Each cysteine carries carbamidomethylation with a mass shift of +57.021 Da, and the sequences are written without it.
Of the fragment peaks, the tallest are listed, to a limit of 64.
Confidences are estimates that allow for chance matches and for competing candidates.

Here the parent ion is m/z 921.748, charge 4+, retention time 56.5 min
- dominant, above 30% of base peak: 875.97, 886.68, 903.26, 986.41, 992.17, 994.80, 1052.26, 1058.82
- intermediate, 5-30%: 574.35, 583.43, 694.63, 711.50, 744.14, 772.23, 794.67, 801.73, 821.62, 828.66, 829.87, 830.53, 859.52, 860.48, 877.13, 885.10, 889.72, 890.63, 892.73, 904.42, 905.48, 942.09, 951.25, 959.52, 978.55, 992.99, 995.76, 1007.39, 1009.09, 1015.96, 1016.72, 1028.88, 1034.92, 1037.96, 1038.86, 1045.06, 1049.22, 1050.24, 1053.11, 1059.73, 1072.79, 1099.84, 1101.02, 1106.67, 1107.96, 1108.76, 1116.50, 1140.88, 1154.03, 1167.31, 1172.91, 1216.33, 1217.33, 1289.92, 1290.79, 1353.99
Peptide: ITGIVVQPAVQFSEVQSELATVDKTNQNIQSLAR - high
Monoisotopic mass: 3682.9530 Da
Matched intensity: 33%
Backbone bonds with an ion: 13 of 33
From protein: Ferritin (Fer1, Q8LRU1)
Position in protein: 40-73
Order not shown by the fragments: I1-V6, P8-V10, E14-V15, L19-A20, V22-I29, Q30-R34
Assignments:
y5 574.35
b6 583.43
b7 711.50
y13++ 744.14
y14++ 794.67
y16++ 886.68
b17++ 892.73
y24+++ 903.26
y17++ 951.25
b10 978.55
y27+++ 992.17
y18++ 994.80
b20++ 1049.22
y19++ 1058.82
b11 1106.67
y21++ 1172.91
y22++ 1216.33
y23++ 1289.92
y24++ 1353.99

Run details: The analysed material came from Chlamydomonas reinhardtii. Sample conditions: run type: fraction series; material: whole cells; fraction: 50. The protease here was trypsin. Frag. method: CID. Fragment masses are of low resolution, good to about 0.5 m/z.